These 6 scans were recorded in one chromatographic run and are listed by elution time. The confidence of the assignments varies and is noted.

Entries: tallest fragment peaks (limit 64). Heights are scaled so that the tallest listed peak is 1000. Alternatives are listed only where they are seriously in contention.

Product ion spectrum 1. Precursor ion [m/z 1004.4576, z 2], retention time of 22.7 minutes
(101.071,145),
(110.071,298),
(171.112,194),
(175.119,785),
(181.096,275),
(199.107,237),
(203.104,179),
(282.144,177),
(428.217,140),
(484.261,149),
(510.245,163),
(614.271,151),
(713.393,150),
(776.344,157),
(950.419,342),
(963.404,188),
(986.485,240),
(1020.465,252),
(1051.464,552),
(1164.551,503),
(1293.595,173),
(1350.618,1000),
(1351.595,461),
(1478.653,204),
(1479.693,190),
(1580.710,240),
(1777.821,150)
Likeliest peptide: TEPTTQGEITSSGAEQSER
Reliability: 99%
Fragment assignments:
101.071  immonium Q
171.112  int(PT-CO)
175.119  y1
181.096  int(PT-H2O)
199.107  int(PT)
203.104  a2
428.217  int(PTTQ)
950.419  y9
1051.464  y10
1164.551  y11
1293.595  y12
1350.618  y13
1777.821  y17

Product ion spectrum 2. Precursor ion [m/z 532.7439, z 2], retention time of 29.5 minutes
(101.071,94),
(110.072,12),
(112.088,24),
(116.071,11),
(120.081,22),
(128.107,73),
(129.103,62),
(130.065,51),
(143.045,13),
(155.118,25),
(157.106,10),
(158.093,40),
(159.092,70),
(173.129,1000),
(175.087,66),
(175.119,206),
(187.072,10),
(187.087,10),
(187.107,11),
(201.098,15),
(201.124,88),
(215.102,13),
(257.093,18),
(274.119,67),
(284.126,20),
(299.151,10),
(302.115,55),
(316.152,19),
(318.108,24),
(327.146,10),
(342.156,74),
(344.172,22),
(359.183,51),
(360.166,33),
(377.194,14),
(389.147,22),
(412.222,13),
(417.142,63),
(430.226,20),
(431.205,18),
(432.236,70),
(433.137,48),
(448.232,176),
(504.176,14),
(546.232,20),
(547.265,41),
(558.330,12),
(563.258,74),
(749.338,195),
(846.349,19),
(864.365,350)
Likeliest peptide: none found

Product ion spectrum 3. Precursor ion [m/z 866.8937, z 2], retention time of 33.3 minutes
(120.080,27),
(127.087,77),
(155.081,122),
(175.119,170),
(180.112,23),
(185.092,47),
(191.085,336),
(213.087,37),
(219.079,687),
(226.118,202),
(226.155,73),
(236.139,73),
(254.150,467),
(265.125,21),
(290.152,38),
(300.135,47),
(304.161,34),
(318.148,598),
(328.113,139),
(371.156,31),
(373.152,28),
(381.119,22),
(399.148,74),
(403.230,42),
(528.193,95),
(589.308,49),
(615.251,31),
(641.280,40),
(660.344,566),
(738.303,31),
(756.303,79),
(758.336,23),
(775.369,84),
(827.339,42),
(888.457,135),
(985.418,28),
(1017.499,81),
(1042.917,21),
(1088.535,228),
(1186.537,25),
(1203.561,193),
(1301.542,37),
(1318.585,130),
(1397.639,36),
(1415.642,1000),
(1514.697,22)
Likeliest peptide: M(ox)AVPDDAELDAWVER
Reliability: 99%
Fragment assignments:
155.081  b2-CH4SO
175.119  y1
185.092  int(PD-CO)
191.085  a2
213.087  int(PD)
219.079  b2
254.150  b3-CH4SO
290.152  a3
300.135  b3-H2O
304.161  y2
318.148  b3
328.113  int(PDD)
373.152  int(DAW)
399.148  int(PDDA)
403.230  y3
528.193  int(PDDAE)
589.308  y4
641.280  int(PDDAEL)
660.344  y5
775.369  y6
888.457  y7
1017.499  y8
1088.535  y9
1186.537  y10-NH3
1203.561  y10
1318.585  y11
1397.639  y12-H2O
1415.642  y12
1514.697  y13

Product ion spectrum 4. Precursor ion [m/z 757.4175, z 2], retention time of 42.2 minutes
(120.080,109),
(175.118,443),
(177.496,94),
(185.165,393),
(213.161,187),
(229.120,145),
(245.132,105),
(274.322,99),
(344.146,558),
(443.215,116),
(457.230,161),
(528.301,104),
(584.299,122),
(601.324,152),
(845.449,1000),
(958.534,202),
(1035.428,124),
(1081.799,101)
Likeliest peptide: VLDDLLPFPITDR
Reliability: 98%
Fragment assignments:
120.080  immonium F
175.118  y1
185.165  a2
213.161  b2
229.120  int(LD)
344.146  int(LDD)
443.215  b4
457.230  int(LDDL)
584.299  y5-NH3
601.324  y5
845.449  y7
958.534  y8

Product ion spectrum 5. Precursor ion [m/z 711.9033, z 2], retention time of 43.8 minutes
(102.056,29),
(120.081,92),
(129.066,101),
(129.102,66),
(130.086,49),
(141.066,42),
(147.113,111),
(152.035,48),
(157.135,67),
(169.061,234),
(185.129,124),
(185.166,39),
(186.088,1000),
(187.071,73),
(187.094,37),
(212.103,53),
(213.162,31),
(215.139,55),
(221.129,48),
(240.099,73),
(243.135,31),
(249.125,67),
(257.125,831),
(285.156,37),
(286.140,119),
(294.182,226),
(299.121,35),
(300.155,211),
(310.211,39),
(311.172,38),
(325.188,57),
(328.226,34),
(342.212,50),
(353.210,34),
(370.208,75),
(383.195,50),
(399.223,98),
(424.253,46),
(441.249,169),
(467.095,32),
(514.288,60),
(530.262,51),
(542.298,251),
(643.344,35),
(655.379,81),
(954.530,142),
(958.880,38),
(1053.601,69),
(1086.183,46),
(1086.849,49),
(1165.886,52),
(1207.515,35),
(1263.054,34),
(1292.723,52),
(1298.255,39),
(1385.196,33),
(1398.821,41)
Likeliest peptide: GQALVGELITFFK
Reliability: 99%
Fragment assignments:
102.056  immonium E
120.081  immonium F
129.102  y1-H2O
130.086  y1-NH3
147.113  y1
157.135  int(AL-CO)
169.061  b2-NH3
185.129  int(AL)
185.166  int(LV-CO)
186.088  b2
187.071  int(GE)
213.162  int(LV)
215.139  int(IT)
221.129  int(TF-CO)
240.099  b3-NH3
243.135  int(EL)
249.125  int(TF)
257.125  b3
286.140  int(VGE)
294.182  y2
300.155  int(GEL)
342.212  a4
370.208  b4
399.223  int(LVGE)
441.249  y3
542.298  y4
655.379  y5
954.530  y8
1053.601  y9

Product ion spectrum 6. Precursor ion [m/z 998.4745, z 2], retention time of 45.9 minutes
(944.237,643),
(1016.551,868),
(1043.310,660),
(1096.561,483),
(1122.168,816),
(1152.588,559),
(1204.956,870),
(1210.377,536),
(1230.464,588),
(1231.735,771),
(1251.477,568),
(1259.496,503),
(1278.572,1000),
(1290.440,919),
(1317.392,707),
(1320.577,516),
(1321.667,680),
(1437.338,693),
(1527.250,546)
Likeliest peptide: unidentified

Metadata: The biological source of the sample is Haloferax volcanii. enzyme=trypsin. For these measurements the instrument was LTQ Orbitrap Velos and fragmentation was done by HCD.